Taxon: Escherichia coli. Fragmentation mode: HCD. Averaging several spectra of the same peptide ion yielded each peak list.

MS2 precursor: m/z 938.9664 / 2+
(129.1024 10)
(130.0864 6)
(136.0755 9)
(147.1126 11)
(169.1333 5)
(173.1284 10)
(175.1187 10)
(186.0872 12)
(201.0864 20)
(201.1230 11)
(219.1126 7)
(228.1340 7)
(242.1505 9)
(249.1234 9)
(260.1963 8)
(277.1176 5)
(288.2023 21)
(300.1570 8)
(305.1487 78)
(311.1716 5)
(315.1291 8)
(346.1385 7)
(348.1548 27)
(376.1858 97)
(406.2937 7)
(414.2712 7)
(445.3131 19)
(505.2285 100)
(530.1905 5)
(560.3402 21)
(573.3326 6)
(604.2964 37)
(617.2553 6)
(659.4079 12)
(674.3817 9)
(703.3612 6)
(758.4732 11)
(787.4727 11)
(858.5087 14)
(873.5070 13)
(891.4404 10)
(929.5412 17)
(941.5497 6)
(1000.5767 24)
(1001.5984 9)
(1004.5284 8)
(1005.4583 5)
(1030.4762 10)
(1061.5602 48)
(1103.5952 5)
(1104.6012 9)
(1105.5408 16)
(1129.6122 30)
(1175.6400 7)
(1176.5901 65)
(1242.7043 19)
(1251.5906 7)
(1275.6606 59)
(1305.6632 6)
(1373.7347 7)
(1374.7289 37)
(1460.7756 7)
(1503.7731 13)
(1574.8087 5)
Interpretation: NMGNSMLEAAALTGLDLR (confidence 99%)
Modifications: none; Elemental formula: C77H133N23O27S2; Calculated monoisotopic mass: 1875.9183 Da
Annotation: 175.1187 [y1], 288.2023 [y2], 573.3326 [y5], 674.3817 [y6], 787.4727 [y7], 858.5087 [y8], 929.5412 [y9], 1000.5767 [y10], 1129.6122 [y11], 1242.7043 [y12], 1373.7347 [y13], 1460.7756 [y14], 1574.8087 [y15]